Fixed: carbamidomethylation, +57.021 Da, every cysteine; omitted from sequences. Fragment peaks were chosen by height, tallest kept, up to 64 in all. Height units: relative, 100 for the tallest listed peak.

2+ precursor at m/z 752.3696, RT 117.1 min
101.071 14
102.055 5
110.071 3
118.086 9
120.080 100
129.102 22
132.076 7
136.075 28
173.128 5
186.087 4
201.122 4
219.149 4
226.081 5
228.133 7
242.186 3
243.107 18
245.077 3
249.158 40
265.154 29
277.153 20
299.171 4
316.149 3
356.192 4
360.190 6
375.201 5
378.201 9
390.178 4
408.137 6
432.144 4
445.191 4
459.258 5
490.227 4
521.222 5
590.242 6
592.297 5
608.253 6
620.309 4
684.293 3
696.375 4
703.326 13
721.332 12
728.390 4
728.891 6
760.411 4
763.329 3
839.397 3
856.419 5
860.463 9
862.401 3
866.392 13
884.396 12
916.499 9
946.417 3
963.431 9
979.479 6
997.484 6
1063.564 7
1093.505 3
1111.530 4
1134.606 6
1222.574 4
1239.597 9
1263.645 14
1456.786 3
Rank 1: YITVDEYLNQFV (99%)
PTMs: none
Formula: C71H102N14O22
Precursor mass error: -3.1 ppm
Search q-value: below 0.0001
Order taken from the database: Y1-I2, V4-D5
Identified fragments: 118.086 is y1 +V, 265.154 is y2 +F, 277.153 is b2 +YI, 378.201 is b3 +T, 592.297 is b5 +VD, 721.332 is b6 +E, 884.396 is b7 +Y, 997.484 is b8 +L, 1111.530 is b9 +N, 1239.597 is b10 +Q, 375.201 is y3-H2O, 490.227 is y4-NH3, 360.190 is b3-H2O, 459.258 is b4-H2O, 703.326 is b6-H2O, 866.392 is b7-H2O, 979.479 is b8-H2O, 1093.505 is b9-H2O, 1222.574 is b10-NH3, 249.158 is a2, 173.128 is int. TV-CO, 201.122 is int. TV, 228.133 is int. LN, 243.107 is int. NQ, 245.077 is int. DE, 316.149 is int. TVD, 356.192 is int. LNQ, 390.178 is int. NQF, 408.137 is int. DEY, 445.191 is int. TVDE, 521.222 is int. DEYL, 101.071 is imm. Q, 102.055 is imm. E, 120.080 is imm. F, 136.075 is imm. Y

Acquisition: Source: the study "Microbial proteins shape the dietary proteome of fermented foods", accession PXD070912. The sample: material: tempeh; extract: SDS lysate, S-Trap tryptic peptides. Digestion protease: trypsin. The instrument was Orbitrap Exploris 480, and the fragmentation method was HCD.